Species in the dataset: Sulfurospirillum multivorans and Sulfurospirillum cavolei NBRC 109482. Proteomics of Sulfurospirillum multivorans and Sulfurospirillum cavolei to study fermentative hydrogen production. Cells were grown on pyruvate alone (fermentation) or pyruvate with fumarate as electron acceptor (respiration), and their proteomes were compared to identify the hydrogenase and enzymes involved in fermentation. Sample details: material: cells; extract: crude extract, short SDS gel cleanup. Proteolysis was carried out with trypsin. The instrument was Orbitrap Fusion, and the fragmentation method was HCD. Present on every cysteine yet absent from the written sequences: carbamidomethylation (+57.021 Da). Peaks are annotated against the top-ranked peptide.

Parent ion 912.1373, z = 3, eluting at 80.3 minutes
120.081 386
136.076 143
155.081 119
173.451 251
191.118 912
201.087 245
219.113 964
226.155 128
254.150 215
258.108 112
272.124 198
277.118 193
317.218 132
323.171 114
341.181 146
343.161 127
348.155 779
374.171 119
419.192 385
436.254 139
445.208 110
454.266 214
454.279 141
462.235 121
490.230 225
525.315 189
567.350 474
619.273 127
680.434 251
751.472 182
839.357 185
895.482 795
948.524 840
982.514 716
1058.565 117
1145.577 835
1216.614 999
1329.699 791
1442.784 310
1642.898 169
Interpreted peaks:
ion	m/z
y3 +GIK	317.218
y4 +H	454.279
y5 +A	525.315
y8 +PCI	895.482
y9 +S	982.514
y10 +Y	1145.577
y11 +A	1216.614
y12 +I	1329.699
y13 +I	1442.784
y15 +SL	1642.898
y18²⁺ +PGV	948.524
y20²⁺ +GY	1058.565
b2 +AF	219.113
b3 +E	348.155
b4 +A	419.192
b5 +A	490.230
b6 +E	619.273
b8 +GY	839.357
a2	191.118
a5	462.235
int(PG)	155.081
int(EA)	201.087
int(PGV)	254.150
int(AEG)	258.108
int(EAA)	272.124
int(FE)	277.118
int(PGVS)	341.181
int(PGVSL)	454.266
int(PGVSLI)	567.350
imm. F	120.081
imm. Y	136.076
Peptide matches:
- AFEAAEGYPGVSLIIAYSPCIAHGIK (prob. 0.99)
Theoretical neutral mass: 2733.3836 Da
Precursor error: +2.4 ppm
Share of listed intensity explained: 90%
Backbone bonds with an ion: 16 of 25
Neutral mass: 2733.390 Da
Order taken from the database: A1-F2, G7-Y8, P9-V11, S12-L13, P19-I21, G24-K26